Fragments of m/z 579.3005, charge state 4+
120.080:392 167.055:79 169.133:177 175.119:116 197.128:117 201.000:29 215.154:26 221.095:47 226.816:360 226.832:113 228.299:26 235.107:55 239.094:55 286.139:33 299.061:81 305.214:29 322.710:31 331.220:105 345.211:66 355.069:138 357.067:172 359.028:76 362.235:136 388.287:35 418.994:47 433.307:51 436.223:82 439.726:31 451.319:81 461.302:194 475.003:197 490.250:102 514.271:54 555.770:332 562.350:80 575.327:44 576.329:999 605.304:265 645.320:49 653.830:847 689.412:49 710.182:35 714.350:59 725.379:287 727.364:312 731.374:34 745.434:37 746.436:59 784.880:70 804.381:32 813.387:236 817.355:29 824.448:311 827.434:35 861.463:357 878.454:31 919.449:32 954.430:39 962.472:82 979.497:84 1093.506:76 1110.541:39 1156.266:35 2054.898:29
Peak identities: y1 +R = 175.119, y2 +R = 331.220, y6 = 731.374, y7 +F = 878.454, y7^2 = 439.726, y8 +T = 979.497, y8^2 = 490.250, y9 +M = 1110.541, y9^2 = 555.770, y10^2 +V = 605.304, y11^2 +P = 653.830, y11^3 = 436.223, y12^2 +F = 727.364, y13^2 +D = 784.880, y14^2 +G = 813.387, b1 +(+304.21)-G = 362.235, b2 +V = 461.302, b3 +D = 576.329, b4 +L = 689.412, b5 +G = 746.436, b6 +D = 861.463, y4-NH3 = 514.271, y6-NH3 = 714.350, y8-NH3 = 962.472, y9-NH3 = 1093.506, y11-NH3^2 = 645.320, y14-H2O^2 = 804.381, a2 = 433.307, internal PV-CO = 169.133, internal PV = 197.128, internal DLG = 286.139, F immonium = 120.080, whole tag = 305.214
Likeliest peptide: (+304.21)-GVDLGDFPVMTFAEAERR [99%]
PTMs: a TMTpro tag on the N-terminus | Calculated monoisotopic mass: 2313.1748 Da | Matched intensity: 68% | Cleavages seen: 14 of 17 | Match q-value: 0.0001 | Observed mass: 2313.173 Da | Order not fixed by the main ion series: A13-E16

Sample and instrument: The digest was prepared with trypsin. Source instrument: Orbitrap Fusion Lumos.